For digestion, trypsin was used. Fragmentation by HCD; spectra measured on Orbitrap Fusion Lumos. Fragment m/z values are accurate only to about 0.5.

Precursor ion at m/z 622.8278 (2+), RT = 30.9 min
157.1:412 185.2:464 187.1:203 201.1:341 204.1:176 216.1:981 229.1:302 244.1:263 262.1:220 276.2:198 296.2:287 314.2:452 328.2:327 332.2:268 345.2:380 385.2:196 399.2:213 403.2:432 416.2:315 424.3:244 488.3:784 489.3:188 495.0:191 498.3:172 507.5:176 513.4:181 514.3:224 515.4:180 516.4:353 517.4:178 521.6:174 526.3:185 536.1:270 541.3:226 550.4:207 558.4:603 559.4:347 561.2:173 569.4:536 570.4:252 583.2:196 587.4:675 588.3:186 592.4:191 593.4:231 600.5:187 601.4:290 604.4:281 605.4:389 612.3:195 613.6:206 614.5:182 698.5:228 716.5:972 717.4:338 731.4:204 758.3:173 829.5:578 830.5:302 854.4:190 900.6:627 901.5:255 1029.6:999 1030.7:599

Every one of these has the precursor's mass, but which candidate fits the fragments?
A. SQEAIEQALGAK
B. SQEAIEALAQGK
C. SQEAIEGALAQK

B fits best. Matching the b and y ions to the spectrum gives 9 for A, 13 for B and 9 for C.

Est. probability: 0.99
Explained peaks:
y2-NH3	187.1
y2	204.1
b2	216.1
y3-H2O	314.2
b3-NH3	328.2
y3	332.2
b3	345.2
y4-H2O	385.2
b4-NH3	399.2
y4	403.2
b4	416.2
y5-H2O	498.3
y5	516.4
y6	587.4
y6 13C	588.3
y7	716.5
y7 13C	717.4
y8	829.5
y8 13C	830.5
y9	900.6
y9 13C	901.5
y10	1029.6
y10 13C	1030.7